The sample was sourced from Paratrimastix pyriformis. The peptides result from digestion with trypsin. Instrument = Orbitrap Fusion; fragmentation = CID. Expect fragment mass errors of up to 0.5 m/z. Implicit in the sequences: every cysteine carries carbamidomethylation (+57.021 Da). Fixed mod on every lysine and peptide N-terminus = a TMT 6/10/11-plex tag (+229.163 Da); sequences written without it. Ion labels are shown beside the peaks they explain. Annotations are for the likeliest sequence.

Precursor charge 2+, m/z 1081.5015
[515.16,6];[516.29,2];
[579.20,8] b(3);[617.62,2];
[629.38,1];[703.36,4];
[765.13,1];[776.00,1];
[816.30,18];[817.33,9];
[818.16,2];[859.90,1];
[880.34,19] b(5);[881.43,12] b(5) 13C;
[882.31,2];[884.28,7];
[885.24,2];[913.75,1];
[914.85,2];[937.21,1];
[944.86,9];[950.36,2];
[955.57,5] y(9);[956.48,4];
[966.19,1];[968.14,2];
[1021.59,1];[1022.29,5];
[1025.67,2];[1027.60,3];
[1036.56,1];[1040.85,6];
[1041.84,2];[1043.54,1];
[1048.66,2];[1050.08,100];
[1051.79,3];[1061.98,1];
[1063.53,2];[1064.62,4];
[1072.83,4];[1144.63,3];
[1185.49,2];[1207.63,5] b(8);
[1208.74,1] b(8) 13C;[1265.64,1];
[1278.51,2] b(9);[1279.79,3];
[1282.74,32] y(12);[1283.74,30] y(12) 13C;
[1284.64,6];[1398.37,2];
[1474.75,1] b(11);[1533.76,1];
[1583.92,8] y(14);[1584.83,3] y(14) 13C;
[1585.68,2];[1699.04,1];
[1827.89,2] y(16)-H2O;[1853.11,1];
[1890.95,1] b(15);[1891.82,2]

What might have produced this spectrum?
SM(+15.99)DWDPTEAPVASEEPR
How sure: firm, 99%

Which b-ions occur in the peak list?
b3, b5, b8, b9, b11 and b15.

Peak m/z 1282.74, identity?
You are looking at y(12) at m/z 1282.74, which corresponds to the last 12 residues (PTEAPVASEEPR), charge 1+.